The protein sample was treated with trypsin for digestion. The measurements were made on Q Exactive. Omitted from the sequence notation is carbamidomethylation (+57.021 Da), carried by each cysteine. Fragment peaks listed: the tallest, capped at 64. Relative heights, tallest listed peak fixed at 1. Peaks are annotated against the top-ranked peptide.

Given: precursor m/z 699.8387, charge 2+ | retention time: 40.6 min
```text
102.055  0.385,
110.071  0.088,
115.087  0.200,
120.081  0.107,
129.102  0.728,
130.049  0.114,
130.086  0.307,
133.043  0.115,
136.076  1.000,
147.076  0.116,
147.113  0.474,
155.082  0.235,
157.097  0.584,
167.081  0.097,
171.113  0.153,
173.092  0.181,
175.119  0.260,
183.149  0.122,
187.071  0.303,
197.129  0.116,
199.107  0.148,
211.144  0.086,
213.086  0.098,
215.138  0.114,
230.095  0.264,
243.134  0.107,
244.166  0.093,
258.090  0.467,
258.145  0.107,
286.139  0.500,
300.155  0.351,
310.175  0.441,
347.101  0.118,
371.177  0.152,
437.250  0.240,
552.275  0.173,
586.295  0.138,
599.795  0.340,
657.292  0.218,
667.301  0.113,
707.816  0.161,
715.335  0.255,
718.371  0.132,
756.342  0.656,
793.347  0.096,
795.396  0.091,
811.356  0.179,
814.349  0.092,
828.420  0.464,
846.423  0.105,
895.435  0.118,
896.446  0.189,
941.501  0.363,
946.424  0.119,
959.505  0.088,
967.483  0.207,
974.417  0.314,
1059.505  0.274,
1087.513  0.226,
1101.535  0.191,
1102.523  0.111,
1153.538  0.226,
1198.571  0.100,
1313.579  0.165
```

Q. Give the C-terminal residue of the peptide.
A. Glutamine, Q.

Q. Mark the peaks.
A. 102.055 -> a1 | 130.049 -> y1-NH3 | 133.043 -> imm(C(cam)) | 147.076 -> y1 | 173.092 -> a2 | 586.295 -> y5 | 599.795 -> y10 2+ | 715.335 -> y6 | 828.420 -> y7 | 941.501 -> y8 | 1101.535 -> y9 | 1198.571 -> y10

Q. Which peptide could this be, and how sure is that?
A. EAPCLLERPDAQ
Conf.: 95%

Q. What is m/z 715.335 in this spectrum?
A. The signal at m/z 715.335 corresponds to y6, namely the last 6 residues (ERPDAQ), charge 1+.

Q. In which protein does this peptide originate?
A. transketolase (PANT1444_LOCUS1571, A0A7S0E1X1), residues 752 to 763.

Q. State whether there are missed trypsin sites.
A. The peptide contains none.